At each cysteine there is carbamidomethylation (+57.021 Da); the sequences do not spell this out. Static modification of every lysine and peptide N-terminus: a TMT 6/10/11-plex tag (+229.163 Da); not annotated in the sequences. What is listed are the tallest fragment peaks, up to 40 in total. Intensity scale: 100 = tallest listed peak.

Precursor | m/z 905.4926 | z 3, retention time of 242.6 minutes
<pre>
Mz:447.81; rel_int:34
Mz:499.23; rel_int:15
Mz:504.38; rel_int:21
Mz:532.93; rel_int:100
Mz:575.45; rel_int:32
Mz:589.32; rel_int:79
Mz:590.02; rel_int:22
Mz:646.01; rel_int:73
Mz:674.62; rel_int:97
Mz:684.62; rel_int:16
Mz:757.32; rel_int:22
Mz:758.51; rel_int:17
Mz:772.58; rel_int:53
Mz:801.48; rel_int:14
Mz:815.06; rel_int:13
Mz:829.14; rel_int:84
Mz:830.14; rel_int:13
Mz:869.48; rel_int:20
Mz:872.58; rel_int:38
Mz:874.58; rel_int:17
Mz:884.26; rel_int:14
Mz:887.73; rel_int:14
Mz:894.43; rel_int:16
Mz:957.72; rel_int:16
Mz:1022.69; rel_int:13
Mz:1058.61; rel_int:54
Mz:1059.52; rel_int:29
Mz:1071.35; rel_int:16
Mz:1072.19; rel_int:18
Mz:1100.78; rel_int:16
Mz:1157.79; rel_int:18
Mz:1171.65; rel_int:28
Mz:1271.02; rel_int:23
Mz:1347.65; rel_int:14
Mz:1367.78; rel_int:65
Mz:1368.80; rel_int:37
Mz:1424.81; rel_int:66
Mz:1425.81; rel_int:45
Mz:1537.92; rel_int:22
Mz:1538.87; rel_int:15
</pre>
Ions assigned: b8(2+) = 532.93; b11(2+) = 674.62; b14(2+) = 829.14; b9(2+) = 589.32; b10(2+) = 646.01; y13 = 1424.81; y12 = 1367.78; y9 = 1058.61; b13(2+) = 772.58; y13+i = 1425.81; y8 = 872.58; y12+i = 1368.80; b6(2+) = 447.81; y9+i = 1059.52; y10 = 1171.65; b22(2+) = 1271.02; b5 = 757.32; y14 = 1537.92; b7(2+) = 504.38; b20(2+) = 1157.79; b16(2+) = 957.72; b6 = 894.43; y12(2+) = 684.62; b3 = 499.23; y14+i = 1538.87; y7 = 801.48; b11 = 1347.65
Matches:
  GPDEEHLGILGPVIWAEVGDIIR (prob. 99%)
Theoretical neutral mass: 2713.4642 Da
Error: -3.0 ppm
Cleavages seen: 14 of 22
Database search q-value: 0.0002
Observed mass: 2713.456 Da
Residues whose order the peaks leave open: G1-D3, P12-V13, E17-D20

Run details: Source species: Rattus norvegicus. Sample conditions: strain: Han Wistar (RjHan:WI); time: 12 weeks on diet; diet: CDAA and CSAA animals mixed in one TMT plex. Digestion enzyme: trypsin. Which instrument and fragmentation? Orbitrap Fusion Lumos and CID. Fragment tolerance: 0.5 m/z.